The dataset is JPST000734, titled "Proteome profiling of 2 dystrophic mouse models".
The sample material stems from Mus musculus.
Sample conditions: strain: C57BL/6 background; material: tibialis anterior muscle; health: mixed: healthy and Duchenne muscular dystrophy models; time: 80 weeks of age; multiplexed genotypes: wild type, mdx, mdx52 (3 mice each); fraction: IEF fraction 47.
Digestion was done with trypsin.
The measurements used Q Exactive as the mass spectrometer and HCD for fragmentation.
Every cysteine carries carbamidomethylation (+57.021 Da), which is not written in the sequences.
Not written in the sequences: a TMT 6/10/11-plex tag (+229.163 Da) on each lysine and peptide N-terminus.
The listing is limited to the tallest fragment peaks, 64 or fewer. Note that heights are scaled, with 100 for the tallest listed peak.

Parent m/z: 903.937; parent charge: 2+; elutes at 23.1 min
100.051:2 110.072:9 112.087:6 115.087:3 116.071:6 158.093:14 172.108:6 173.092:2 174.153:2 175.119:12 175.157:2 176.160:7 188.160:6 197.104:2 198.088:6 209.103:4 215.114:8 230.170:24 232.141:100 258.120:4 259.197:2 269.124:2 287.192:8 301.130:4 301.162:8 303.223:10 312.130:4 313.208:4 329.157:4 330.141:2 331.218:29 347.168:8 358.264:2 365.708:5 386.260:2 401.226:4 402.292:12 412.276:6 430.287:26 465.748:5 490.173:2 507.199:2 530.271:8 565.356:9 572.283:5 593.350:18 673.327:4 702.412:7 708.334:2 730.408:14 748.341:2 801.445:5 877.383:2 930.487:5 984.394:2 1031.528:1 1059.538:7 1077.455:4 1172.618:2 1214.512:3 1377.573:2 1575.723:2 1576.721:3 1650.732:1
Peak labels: none
Assignment: no confident match